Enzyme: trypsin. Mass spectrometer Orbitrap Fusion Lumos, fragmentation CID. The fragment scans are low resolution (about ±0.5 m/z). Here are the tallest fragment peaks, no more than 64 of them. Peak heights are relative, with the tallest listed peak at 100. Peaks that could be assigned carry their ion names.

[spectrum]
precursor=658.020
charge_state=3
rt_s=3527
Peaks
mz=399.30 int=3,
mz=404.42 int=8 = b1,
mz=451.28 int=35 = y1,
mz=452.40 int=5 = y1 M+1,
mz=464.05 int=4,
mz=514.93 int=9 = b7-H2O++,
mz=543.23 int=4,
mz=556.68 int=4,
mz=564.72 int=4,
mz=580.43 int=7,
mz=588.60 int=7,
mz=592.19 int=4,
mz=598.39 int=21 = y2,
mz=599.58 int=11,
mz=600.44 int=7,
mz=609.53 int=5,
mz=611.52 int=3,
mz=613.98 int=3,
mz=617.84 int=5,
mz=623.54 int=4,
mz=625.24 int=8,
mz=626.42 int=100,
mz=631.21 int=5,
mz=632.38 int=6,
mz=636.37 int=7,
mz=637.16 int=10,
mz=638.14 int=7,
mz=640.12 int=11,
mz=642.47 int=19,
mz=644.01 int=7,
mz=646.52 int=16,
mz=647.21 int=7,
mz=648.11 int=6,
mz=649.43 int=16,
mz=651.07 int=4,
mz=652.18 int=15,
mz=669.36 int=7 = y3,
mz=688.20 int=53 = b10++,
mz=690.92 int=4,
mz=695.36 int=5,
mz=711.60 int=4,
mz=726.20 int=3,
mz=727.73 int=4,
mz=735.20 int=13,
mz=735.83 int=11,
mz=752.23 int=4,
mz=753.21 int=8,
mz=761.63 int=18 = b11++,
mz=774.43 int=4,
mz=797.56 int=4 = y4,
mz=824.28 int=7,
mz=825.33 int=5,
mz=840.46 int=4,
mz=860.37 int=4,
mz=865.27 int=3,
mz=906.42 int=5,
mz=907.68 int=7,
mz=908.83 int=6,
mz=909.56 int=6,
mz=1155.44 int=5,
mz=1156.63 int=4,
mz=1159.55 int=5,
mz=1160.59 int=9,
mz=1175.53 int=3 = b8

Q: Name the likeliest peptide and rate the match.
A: (+304.21)-VPSNASWEQAM(+15.99)K(+304.21), almost certain